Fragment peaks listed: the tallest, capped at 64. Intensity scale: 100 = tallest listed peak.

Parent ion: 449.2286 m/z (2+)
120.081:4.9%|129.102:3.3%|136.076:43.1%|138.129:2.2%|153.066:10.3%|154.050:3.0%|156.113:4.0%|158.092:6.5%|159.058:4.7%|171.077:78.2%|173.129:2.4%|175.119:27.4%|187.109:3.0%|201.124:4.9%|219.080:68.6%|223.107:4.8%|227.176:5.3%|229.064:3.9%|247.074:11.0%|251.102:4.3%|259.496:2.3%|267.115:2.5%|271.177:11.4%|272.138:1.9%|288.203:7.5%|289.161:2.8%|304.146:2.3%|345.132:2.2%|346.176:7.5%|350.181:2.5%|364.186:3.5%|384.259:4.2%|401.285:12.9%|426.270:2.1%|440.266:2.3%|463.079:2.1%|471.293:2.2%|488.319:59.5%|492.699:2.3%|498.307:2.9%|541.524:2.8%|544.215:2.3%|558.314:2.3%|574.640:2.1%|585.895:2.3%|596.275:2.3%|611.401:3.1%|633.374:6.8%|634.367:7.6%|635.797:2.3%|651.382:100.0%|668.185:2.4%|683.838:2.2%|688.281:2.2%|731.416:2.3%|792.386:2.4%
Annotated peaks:
136.076,Y immonium
158.092,y1-NH3
173.129,int(SL-CO)
175.119,y1
201.124,int(SL)
219.080,a2
223.107,int(YS-CO)
227.176,int(LL)
229.064,b2-H2O
247.074,b2
251.102,int(YS)
271.177,y2-NH3
288.203,y2
346.176,int(YSL-H2O)
364.186,int(YSL)
384.259,y3-NH3
401.285,y3
471.293,y4-NH3
488.319,y4
633.374,y5-H2O
651.382,y5
Plausible peptides:
  DMYSLLR: 0.99
Modifications: none | Monoisotopic mass: 896.4426 Da | Mass error: +0.1 ppm | Explained intensity: 69% | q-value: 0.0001 | Observed mass: 896.443 Da

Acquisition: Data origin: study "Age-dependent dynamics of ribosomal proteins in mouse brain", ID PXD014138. The sample was obtained from Mus musculus. The sample: strain: CD-1 IGS. The enzyme used for digestion was trypsin. Run on Orbitrap Fusion.